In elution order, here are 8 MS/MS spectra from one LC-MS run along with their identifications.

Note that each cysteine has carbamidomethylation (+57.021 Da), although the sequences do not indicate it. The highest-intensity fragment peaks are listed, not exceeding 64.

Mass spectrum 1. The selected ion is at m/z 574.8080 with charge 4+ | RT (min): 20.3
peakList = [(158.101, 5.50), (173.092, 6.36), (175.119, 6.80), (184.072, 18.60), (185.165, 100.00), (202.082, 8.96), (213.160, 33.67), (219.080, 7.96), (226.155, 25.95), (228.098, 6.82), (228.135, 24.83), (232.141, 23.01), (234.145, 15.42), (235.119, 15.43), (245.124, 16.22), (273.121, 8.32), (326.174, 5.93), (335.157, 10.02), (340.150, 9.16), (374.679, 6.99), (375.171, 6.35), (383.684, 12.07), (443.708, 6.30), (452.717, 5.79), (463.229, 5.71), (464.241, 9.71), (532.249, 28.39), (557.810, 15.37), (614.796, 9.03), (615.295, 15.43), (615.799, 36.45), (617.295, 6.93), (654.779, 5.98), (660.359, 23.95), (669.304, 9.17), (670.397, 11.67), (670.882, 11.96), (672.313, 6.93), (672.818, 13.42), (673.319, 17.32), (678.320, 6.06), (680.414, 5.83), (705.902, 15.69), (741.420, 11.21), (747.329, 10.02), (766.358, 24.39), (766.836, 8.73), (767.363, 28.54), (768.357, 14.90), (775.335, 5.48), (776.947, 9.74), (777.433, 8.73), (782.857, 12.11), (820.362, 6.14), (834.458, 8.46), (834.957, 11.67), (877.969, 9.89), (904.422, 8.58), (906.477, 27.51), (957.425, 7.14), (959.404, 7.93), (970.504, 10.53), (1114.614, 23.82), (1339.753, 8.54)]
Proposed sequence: LVGSGAGSDAAAPKPASAKPVTESK
Probability: 0.99
Chemical formula: C98H166N28O35 | Precursor mass error: -1.8 ppm | Matched intensity: 42% | Protein: Phage tail protein (Pden_1996, A1B3J4) | Residues the ladder does not order: L1-V2, G3-S4, G5-A6, P13-K14, P15-K19, P20-V21, T22-E23, S24-K25
What each peak is: 173.092 y3-H2O^2 | 184.072 GSG-H2O internal | 185.165 a2 | 202.082 GSG internal | 213.160 b2 | 234.145 y2 | 273.121 GSGA internal | 464.241 y4 | 557.810 y11^2 | 660.359 y6 | 705.902 y14^2 | 741.420 y15^2 | 776.947 y16^2 | 834.458 y17^2 | 834.957 y17^2+i | 877.969 y18^2 | 906.477 y19^2 | 970.504 y21^2 | 1114.614 y11 | 1339.753 y13

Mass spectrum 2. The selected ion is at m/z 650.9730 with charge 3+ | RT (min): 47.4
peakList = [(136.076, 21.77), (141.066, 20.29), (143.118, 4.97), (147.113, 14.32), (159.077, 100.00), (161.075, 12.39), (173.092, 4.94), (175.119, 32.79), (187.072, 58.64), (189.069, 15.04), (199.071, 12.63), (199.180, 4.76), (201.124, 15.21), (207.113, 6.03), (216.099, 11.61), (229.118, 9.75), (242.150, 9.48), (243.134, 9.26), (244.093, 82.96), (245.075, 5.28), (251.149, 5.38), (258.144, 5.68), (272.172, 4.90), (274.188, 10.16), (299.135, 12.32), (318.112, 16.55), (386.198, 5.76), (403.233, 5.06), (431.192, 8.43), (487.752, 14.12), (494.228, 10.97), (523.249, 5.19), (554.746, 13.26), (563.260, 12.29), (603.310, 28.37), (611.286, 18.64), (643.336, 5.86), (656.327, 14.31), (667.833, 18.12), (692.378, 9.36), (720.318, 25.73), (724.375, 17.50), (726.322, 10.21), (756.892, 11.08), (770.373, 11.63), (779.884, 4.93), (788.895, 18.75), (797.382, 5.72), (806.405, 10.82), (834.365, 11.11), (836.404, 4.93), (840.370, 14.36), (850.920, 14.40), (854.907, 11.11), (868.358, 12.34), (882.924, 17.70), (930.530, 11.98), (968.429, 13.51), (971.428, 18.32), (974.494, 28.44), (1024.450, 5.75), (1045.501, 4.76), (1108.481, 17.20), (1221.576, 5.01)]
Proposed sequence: DAGMELIIHHNPEAM(ox)EK
Probability: 0.99
Chemical formula: C82H131N23O28S2 | Precursor mass error: -0.2 ppm | Matched intensity: 60% | Protein: Sulfate adenylyltransferase subunit 2 (cysD, A1BAB5) | Residues the ladder does not order: D1-A2, P12-E13, A14-E16
What each peak is: 147.113 y1 | 159.077 a2 | 161.075 GM-CO internal | 187.072 b2 | 189.069 GM internal | 216.099 a3 | 243.134 EL internal | 244.093 b3 | 251.149 IH internal | 258.144 y2-H2O | 318.112 GME internal | 494.228 y4 | 554.746 y9^2 | 611.286 y10^2 | 656.327 y6-CH4SO | 667.833 y11^2 | 692.378 y12-CH4SO^2 | 720.318 y6 | 724.375 y12^2 | 756.892 y13-CH4SO^2 | 770.373 y7-CH4SO | 779.884 y13-H2O^2 | 788.895 y13^2 | 834.365 y7 | 850.920 y15-CH4SO^2 | 882.924 y15^2 | 971.428 y8 | 1108.481 y9 | 1221.576 y10

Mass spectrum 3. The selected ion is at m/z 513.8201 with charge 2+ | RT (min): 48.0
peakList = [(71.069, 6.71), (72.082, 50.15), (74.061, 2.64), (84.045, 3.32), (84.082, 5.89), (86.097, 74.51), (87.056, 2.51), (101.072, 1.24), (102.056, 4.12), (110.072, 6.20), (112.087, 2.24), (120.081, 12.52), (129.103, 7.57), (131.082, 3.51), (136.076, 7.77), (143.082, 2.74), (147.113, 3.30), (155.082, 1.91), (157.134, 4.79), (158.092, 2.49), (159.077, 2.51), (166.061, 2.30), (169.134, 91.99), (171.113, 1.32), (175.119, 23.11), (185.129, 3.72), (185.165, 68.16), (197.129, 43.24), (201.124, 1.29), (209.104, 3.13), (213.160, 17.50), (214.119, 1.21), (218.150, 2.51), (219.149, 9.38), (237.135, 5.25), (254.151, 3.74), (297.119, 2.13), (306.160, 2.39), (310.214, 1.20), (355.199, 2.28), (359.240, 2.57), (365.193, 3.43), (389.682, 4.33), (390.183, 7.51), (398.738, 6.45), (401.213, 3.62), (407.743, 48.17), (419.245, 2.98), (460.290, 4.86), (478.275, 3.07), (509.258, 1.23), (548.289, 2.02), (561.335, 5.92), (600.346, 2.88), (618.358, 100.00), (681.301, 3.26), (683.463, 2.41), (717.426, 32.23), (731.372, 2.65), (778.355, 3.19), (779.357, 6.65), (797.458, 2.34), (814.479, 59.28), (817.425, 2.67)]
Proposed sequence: VIPVGTTALR
Probability: 0.99
Chemical formula: C46H83N13O13 | Precursor mass error: +2.3 ppm | Matched intensity: 82% | Protein: S-adenosylmethionine:tRNA ribosyltransferase-isomerase (queA, A1AZN2) | Residues the ladder does not order: V1-I2, A8-L9
What each peak is: 72.082 immonium V | 74.061 immonium T | 86.097 immonium L/I | 112.087 immonium R-NH3 | 131.082 GT-CO internal | 157.134 AL-CO internal | 158.092 y1-NH3 | 159.077 GT internal | 169.134 PV-CO internal | 175.119 y1 | 185.129 AL internal | 185.165 a2 | 197.129 PV internal | 213.160 b2 | 254.151 PVG internal | 310.214 b3 | 355.199 PVGT internal | 359.240 y3 | 398.738 y8-H2O^2 | 407.743 y8^2 | 460.290 y4 | 561.335 y5 | 600.346 y6-H2O | 618.358 y6 | 717.426 y7 | 797.458 y8-NH3 | 814.479 y8

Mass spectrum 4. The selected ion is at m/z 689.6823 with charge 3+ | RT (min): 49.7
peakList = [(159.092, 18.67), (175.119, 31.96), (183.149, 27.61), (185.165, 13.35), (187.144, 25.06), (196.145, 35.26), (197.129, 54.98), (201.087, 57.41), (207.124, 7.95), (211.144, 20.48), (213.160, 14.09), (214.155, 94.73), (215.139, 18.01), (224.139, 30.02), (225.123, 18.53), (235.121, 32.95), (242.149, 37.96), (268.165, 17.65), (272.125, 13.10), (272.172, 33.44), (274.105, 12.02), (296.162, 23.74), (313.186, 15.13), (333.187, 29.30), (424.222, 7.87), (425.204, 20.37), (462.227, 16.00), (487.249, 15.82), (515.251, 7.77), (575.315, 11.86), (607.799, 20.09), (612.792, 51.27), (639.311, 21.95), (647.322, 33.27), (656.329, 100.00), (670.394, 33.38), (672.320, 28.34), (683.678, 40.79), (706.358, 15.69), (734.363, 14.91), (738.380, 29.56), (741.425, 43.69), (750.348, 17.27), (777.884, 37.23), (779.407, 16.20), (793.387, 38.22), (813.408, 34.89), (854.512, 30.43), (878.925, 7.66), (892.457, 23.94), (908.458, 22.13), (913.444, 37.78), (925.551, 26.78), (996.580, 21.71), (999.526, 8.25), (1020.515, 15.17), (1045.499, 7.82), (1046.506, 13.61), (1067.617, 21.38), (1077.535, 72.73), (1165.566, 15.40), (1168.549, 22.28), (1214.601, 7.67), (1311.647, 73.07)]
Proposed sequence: QLAEASGVPHGQVSMIETGR
Probability: 0.99
Chemical formula: C86H143N27O30S | Precursor mass error: +1.7 ppm | Matched intensity: 62% | Protein: Transcriptional regulator, XRE family (Pden_4415, A1BAD5) | Residues the ladder does not order: Q1-L2, G7-V8, T18-G19
What each peak is: 175.119 y1 | 197.129 VP internal | 201.087 AE internal | 214.155 a2 | 224.139 b2-H2O | 225.123 b2-NH3 | 242.149 b2 | 272.125 AEA internal | 296.162 b3-NH3 | 313.186 b3 | 333.187 y3 | 424.222 b4-H2O | 425.204 b4-NH3 | 462.227 y4 | 515.251 b11-H2O^2 | 575.315 y5 | 607.799 y11^2 | 639.311 b7-H2O | 647.322 y12-H2O^2 | 656.329 y12^2 | 683.678 prec-H2O^3 | 706.358 y6 | 734.363 y14^2 | 738.380 b8-H2O | 777.884 y15^2 | 793.387 y7 | 813.408 y16^2 | 892.457 y8 | 913.444 y18^2 | 1020.515 y9 | 1077.535 y10 | 1214.601 y11 | 1311.647 y12

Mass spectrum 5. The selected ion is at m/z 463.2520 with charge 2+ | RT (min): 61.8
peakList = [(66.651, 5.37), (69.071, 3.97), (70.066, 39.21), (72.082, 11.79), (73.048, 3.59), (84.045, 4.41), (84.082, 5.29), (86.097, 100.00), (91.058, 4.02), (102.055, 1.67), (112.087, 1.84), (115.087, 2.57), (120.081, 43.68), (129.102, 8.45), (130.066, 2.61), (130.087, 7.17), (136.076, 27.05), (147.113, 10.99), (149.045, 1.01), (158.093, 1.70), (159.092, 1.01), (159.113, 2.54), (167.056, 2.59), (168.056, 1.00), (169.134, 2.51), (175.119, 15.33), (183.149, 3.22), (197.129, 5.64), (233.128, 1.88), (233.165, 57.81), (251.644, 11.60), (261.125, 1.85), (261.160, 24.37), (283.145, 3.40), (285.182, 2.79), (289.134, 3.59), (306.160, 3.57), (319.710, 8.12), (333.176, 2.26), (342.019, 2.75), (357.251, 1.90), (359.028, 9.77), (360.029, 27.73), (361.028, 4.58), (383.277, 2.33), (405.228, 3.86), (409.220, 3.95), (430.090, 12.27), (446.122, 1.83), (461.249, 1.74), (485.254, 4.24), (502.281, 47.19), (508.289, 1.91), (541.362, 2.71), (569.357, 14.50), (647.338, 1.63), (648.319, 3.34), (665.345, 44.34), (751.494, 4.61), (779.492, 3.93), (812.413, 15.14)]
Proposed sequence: IFYPVMR
Probability: 0.99
Chemical formula: C45H68N10O9S | Precursor mass error: +0.3 ppm | Matched intensity: 72% | Protein: Short chain enoyl-CoA hydratase / Enoyl-CoA hydratase (Pden_2685, A1B5H8) | Residues the ladder does not order: none
What each peak is: 70.066 immonium P | 72.082 immonium V | 86.097 immonium L/I | 112.087 immonium R-NH3 | 120.081 immonium F | 136.076 immonium Y | 158.093 y1-NH3 | 169.134 PV-CO internal | 175.119 y1 | 197.129 PV internal | 233.128 YP-CO internal | 233.165 a2 | 251.644 y4^2 | 261.125 YP internal | 261.160 b2 | 289.134 y2-NH3 | 306.160 y2 | 333.176 y5^2 | 405.228 y3 | 485.254 y4-NH3 | 502.281 y4 | 648.319 y5-NH3 | 665.345 y5 | 812.413 y6

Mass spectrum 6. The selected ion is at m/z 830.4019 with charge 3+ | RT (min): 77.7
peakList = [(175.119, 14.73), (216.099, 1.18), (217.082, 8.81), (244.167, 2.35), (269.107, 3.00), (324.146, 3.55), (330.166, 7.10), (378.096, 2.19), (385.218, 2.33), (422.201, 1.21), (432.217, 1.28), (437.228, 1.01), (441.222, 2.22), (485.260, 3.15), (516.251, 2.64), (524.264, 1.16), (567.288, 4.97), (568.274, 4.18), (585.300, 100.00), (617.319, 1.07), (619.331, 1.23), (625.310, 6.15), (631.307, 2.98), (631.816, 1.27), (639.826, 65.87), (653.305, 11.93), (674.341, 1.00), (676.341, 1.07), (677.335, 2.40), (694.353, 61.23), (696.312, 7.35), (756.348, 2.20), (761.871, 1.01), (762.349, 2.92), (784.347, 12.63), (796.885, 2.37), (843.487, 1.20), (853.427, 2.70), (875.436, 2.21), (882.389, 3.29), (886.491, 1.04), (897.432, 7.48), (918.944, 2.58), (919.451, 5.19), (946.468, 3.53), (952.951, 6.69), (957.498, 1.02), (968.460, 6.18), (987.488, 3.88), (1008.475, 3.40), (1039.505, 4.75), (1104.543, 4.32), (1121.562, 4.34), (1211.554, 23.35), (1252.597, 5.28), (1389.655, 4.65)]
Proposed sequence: SEIWHMLAAGDPPDRIDPPTDR
Probability: 0.99
Chemical formula: C108H165N31O35S | Precursor mass error: +1.4 ppm | Matched intensity: 85% | Protein: Uncharacterized protein (Pden_1366, A1B1S3) | Residues the ladder does not order: S1-E2, G10-D11, P12-D14, R15-D17, P18-D21
What each peak is: 175.119 y1 | 217.082 b2 | 269.107 HM internal | 324.146 WH internal | 330.166 b3 | 385.218 DRI internal | 437.228 IWH internal | 485.260 y8^2 | 516.251 b4 | 567.288 y5-H2O | 568.274 y5-NH3 | 585.300 y5 | 625.310 a5 | 631.307 y11-NH3^2 | 639.826 y11^2 | 653.305 b5 | 694.353 PPDRID internal | 756.348 a6 | 784.347 b6 | 796.885 y15^2 | 853.427 y16^2 | 897.432 b7 | 918.944 y17^2 | 919.451 y17^2+i | 952.951 b17^2 | 968.460 b8 | 987.488 y18^2 | 1039.505 b9 | 1211.554 b11

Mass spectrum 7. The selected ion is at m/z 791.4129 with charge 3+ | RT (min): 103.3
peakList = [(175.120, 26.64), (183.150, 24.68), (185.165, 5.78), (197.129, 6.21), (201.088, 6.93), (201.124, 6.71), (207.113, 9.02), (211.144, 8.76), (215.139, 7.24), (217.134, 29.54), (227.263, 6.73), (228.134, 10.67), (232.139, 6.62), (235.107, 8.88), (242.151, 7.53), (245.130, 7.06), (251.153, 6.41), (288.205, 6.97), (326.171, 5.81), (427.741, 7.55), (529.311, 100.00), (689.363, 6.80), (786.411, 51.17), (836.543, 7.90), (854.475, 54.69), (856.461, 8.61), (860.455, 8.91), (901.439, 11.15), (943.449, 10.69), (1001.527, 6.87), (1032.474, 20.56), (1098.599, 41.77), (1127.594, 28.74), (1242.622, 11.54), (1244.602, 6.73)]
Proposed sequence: LTAQAEFVAASGQPFPLDPGSLR
Probability: 0.90
Chemical formula: C107H166N28O33 | Precursor mass error: -0.1 ppm | Matched intensity: 61% | Protein: Thiol:disulfide interchange protein DsbD N-terminal domain-containing protein (Pden_0437, A1AZ57) | Residues the ladder does not order: L1-T2, A3-V8, A9-Q13, P14-F15, P16-D18, P19-S21
What each peak is: 175.120 y1 | 183.150 PL-CO internal | 197.129 b2-H2O | 201.088 AE internal | 201.124 SL internal | 211.144 PL internal | 215.139 b2 | 217.134 PF-CO internal | 242.151 VAA internal | 245.130 PF internal | 288.205 y2 | 326.171 PLD internal | 427.741 y8^2 | 529.311 y5 | 854.475 y8 | 860.455 b8 | 1098.599 y10

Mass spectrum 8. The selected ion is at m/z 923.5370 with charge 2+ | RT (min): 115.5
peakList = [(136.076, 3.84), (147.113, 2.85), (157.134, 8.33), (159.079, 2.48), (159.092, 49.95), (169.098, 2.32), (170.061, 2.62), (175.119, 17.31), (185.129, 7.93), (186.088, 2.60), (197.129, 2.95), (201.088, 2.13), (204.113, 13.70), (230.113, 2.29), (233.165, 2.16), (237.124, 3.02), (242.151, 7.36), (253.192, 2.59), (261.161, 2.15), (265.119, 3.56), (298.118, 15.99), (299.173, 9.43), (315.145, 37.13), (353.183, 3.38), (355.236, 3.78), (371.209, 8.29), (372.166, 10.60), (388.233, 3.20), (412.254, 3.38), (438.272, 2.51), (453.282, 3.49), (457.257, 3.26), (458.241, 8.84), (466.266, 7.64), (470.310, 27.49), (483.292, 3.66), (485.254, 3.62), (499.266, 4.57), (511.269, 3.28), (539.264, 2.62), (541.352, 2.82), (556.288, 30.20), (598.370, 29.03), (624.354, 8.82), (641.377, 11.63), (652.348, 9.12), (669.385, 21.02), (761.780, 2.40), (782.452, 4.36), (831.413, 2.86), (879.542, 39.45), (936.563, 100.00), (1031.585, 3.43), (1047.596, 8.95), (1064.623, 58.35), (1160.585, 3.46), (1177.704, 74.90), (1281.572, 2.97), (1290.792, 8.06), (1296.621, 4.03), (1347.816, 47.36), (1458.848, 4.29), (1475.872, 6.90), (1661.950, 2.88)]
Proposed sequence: AIWQGILQGPLAGAPVVR
Probability: 0.99
Chemical formula: C86H140N24O21 | Precursor mass error: -1.6 ppm | Matched intensity: 80% | Protein: Beta-lactamase domain protein (Pden_0433, A1AZ53) | Residues the ladder does not order: A1-I2, P10-A12, P15-V17
What each peak is: 157.134 a2 | 159.092 immonium W | 169.098 AP internal | 175.119 y1 | 185.129 b2 | 186.088 QG internal | 197.129 PV internal | 242.151 LQ internal | 299.173 QGI internal | 315.145 WQ internal | 355.236 ILQ internal | 371.209 b3 | 372.166 WQG internal | 412.254 QGIL internal | 453.282 y4-NH3 | 470.310 y4 | 485.254 IWQG internal | 499.266 b4 | 539.264 b5-NH3 | 541.352 y5 | 556.288 b5 | 598.370 y6 | 652.348 b6-NH3 | 782.452 b7 | 879.542 y9 | 936.563 y10 | 1047.596 y11-NH3 | 1064.623 y11 | 1177.704 y12 | 1290.792 y13 | 1347.816 y14 | 1458.848 y15-NH3 | 1475.872 y15 | 1661.950 y16

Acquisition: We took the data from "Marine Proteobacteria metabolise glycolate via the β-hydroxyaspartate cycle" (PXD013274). The specimen is from Paracoccus denitrificans PD1222. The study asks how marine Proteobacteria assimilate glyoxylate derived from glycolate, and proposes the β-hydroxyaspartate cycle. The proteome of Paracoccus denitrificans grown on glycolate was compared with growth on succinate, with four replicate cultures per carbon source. Sample conditions: strain: PD1222; material: cells; time: mid-exponential phase; extract: SDS lysate, tryptic peptides (SP3). The proteins underwent trypsin digestion. Spectra were acquired on Q Exactive.